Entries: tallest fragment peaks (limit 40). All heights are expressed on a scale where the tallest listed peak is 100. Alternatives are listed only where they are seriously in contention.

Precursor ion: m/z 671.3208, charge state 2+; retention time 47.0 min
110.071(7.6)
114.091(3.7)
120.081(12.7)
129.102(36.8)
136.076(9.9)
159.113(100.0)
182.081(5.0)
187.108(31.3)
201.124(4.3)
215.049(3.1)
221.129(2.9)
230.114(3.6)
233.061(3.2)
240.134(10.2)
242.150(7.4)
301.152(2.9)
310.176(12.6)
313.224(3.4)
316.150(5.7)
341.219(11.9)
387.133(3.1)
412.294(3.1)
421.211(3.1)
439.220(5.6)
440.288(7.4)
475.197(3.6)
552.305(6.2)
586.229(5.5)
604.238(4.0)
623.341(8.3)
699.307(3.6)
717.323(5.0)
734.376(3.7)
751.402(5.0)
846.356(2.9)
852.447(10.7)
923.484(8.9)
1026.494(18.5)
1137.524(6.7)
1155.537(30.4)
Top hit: SVECATQALEKY [near certain, 99%]
Calculated mass: 1340.6282 Da | Precursor error: -0.9 ppm | Matched intensity: 67% | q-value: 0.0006 | Protein: Dynein light chain 1, cytoplasmic (DYNLL1, P63167) | Taxon: Homo sapiens | Neutral mass: 1340.627 Da
Marked peaks: 136.076 immonium Y, 159.113 a2, 182.081 y1, 187.108 b2, 215.049 internal-EC-H2O, 230.114 internal-TQ, 233.061 internal-EC, 301.152 internal-ATQ, 310.176 y2, 316.150 b3, 421.211 y3-H2O, 439.220 y3, 552.305 y4, 623.341 y5, 734.376 y6-NH3, 751.402 y6, 852.447 y7, 923.484 y8, 1026.494 y9, 1137.524 y10-H2O, 1155.537 y10

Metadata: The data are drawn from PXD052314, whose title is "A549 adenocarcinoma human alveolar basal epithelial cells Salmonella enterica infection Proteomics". Organisms in this study: Escherichia coli and Homo sapiens. The sample: strain: A549; material: cells. Digestion enzyme: none used. Fragment spectra were generated by HCD and measured on Orbitrap Exploris 480.